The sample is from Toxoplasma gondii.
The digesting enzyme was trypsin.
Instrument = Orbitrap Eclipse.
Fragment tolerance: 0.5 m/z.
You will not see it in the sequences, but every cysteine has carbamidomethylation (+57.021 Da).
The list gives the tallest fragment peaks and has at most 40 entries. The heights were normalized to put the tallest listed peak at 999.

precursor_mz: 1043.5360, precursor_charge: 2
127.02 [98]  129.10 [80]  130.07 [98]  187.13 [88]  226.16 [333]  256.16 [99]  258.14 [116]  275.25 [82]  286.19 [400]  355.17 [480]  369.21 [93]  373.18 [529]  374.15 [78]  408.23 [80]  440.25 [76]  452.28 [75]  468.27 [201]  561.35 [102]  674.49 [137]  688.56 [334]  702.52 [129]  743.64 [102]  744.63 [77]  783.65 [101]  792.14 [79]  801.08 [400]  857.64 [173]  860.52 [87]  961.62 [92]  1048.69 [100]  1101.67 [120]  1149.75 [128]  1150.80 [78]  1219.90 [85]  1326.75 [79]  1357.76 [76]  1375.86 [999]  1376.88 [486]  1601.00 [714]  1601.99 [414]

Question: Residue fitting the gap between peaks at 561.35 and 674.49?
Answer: The peaks are 113.14 apart, matching leucine or isoleucine (L/I) with residue mass 113.08.

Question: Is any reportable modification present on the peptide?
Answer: No reportable modification.

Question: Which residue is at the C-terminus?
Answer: Lysine (K).

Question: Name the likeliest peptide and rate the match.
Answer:
1. VWSLPQPETSTWLNGDKK	firm

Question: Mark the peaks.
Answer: 275.25 -> y2 +KK; 561.35 -> y5 +NGD; 674.49 -> y6 +L; 860.52 -> y7 +W; 961.62 -> y8 +T; 1048.69 -> y9 +S; 1149.75 -> y10 +T; 1375.86 -> y12 +PE; 688.56 -> y12^2+; 1601.00 -> y14 +PQ; 801.08 -> y14^2+; 857.64 -> y15^2+ +L; 286.19 -> b2 +VW; 373.18 -> b3 +S; 129.10 -> y1-H2O; 130.07 -> y1-NH3; 1357.76 -> y12-H2O; 743.64 -> y13-H2O^2+; 792.14 -> y14-H2O^2+; 355.17 -> b3-H2O; 468.27 -> b4-H2O; 258.14 -> a2; 374.15 -> b3 isotope; 1150.80 -> y10 isotope; 1376.88 -> y12 isotope; 1601.99 -> y14 isotope

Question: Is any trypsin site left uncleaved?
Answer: Missed sites: 1, after K17.

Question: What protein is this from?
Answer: Cytochrome p450 superfamily protein (TGME49_315770, S8EQL7), residues 69 to 86.

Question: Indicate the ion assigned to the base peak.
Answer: m/z 1375.86, ion y12, the last 12 residues (PETSTWLNGDKK), charge 1+.